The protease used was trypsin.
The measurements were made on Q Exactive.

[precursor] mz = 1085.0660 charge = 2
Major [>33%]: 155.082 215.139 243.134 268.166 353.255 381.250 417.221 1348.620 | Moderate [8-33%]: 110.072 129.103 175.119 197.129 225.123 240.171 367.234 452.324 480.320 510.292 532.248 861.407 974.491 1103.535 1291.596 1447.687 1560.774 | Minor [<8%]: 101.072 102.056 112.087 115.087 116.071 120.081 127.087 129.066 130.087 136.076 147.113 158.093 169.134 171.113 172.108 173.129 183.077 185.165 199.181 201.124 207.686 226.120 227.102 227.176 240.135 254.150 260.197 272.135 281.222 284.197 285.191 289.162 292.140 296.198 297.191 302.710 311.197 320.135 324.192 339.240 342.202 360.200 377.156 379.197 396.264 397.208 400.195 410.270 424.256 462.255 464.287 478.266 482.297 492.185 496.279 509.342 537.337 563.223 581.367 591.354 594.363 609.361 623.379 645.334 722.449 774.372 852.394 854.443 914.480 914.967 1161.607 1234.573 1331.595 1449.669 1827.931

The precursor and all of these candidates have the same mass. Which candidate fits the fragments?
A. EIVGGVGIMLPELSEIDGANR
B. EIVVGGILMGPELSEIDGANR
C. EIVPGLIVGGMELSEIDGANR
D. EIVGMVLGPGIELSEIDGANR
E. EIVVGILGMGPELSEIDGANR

C fits best. Tally of matched b and y ions: 14 for A, 14 for B, 21 for C, 14 for D and 14 for E.

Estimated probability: 0.99
Peak annotations: 101.072 GA-CO internal, 102.056 a1, 112.087 Imm-R-NH3, 127.087 PG-CO internal, 129.066 GA internal, 155.082 PG internal, 158.093 y1-NH3, 169.134 VP-CO internal, 171.113 GL internal, 173.129 LS-CO internal, 175.119 y1, 197.129 VP internal, 199.181 LI-CO internal, 201.124 LS internal, 215.139 a2, 225.123 b2-H2O, 227.176 LI internal, 243.134 b2, 254.150 VPG internal, 268.166 PGL internal, 272.135 y2-NH3, 284.197 GLI internal, 289.162 y2, 324.192 b3-H2O, 342.202 b3, 360.200 y3, 367.234 IVPG internal, 381.250 PGLI internal, 400.195 y4-NH3, 417.221 y4, 478.266 b5-H2O, 480.320 PGLIV internal, 496.279 b5, 532.248 y5, 537.337 PGLIVG internal, 581.367 a6, 591.354 b6-H2O, 609.361 b6, 645.334 y6, 722.449 b7, 774.372 y7, 861.407 y8, 974.491 y9, 1103.535 y10, 1234.573 y11, 1291.596 y12, 1331.595 y13-NH3, 1348.620 y13, 1447.687 y14, 1560.774 y15, 1827.931 y18